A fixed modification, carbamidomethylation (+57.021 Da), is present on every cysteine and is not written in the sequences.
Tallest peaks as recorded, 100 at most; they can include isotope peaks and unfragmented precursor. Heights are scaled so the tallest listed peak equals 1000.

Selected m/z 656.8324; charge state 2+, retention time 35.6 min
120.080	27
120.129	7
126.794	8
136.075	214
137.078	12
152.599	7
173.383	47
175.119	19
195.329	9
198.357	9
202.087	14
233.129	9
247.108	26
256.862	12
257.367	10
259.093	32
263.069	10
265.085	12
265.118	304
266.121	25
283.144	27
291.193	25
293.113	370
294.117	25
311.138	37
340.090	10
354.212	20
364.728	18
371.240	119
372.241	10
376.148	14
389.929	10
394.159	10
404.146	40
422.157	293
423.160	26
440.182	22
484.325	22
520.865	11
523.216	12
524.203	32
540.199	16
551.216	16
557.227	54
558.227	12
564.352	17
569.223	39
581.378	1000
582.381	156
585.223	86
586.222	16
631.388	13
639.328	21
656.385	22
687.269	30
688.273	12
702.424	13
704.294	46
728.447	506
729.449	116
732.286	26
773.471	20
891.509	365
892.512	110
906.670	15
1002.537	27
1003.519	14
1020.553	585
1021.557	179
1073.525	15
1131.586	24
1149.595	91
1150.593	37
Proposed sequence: YEEYFPLPVR, 0.99
Modifications: none
Calculated monoisotopic mass: 1311.6499 Da
Mass error: +0.2 ppm
Intensity explained: 92%
Peaks accounted for: imm F 120.080; imm Y 136.075; imm Y isotope 137.078; y1 175.119; int(EE) 259.093; a2 265.118; a2 isotope 266.121; int(YF-CO) 283.144; y5^2 291.193; b2 293.113; b2 isotope 294.117; int(YF) 311.138; y3-NH3 354.212; y6^2 364.728; y3 371.240; y3 isotope 372.241; a3 394.159; b3-H2O 404.146; b3 422.157; b3 isotope 423.160; int(EYF) 440.182; y4 484.325; a4 557.227; a4 isotope 558.227; y5-NH3 564.352; int(EEYF) 569.223; y5 581.378; y5 isotope 582.381; b4 585.223; b4 isotope 586.222; a5 704.294; y6 728.447; y6 isotope 729.449; b5 732.286; y7 891.509; y7 isotope 892.512; y8-H2O 1002.537; y8-NH3 1003.519; y8 1020.553; y8 isotope 1021.557; y9-H2O 1131.586; y9 1149.595; y9 isotope 1150.593

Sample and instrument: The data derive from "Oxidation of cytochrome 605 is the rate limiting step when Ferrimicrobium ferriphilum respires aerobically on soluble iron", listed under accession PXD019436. The origin of the sample is Ferrimicrobium acidiphilum DSM 19497. Experimental condition: strain: DSM 19497; material: cells. Peptides were generated by digestion with trypsin. Instrument: Orbitrap Fusion; fragmentation: HCD.